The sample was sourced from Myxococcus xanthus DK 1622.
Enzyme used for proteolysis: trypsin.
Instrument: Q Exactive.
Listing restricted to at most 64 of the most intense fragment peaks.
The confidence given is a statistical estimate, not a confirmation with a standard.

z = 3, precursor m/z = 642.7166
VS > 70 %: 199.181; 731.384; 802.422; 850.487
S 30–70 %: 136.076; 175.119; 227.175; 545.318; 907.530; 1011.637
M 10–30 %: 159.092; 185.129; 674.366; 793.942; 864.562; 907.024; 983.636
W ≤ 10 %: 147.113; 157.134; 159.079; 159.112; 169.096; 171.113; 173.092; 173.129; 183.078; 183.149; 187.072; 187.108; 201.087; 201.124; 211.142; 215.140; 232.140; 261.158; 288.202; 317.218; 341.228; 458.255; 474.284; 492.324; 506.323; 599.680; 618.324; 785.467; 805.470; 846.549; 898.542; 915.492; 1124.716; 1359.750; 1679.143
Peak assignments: {"157.134": "internal LA-CO", "159.092": "W immonium", "173.092": "internal EA-CO", "173.129": "internal LS-CO", "175.119": "y1", "183.078": "internal EA-H2O", "183.149": "internal PL-CO", "185.129": "internal LA", "187.072": "internal GE", "199.181": "a2", "201.087": "internal EA", "201.124": "internal LS", "211.142": "internal PL", "227.175": "b2", "261.158": "internal FL", "288.202": "y2", "341.228": "internal LAR", "458.255": "y8 2+", "474.284": "y3", "506.323": "b9 2+", "545.318": "y4", "674.366": "y5", "731.384": "y6", "793.942": "y14 2+", "802.422": "y7", "846.549": "b8-H2O", "850.487": "y15 2+", "864.562": "b8", "907.024": "y16 2+", "907.530": "y16 2+ iso1", "915.492": "y8", "983.636": "a9", "1011.637": "b9", "1124.716": "b10", "1359.750": "y12"}
Suggested sequence: ILLARPLSFLAGEAWLR (0.99)
Modified residues: none
Chemical formula: C92H148N24O21
Calculated monoisotopic mass: 1925.1251 Da
Precursor error: +1.5 ppm
Intensity explained: 87%
Cleavages seen: 13 of 16
Protein match: Flagellar motor protein (MXAN_4440, Q1D412)
Location: 554-570
Organism: Myxococcus xanthus
Precursor neutral mass: 1925.128 Da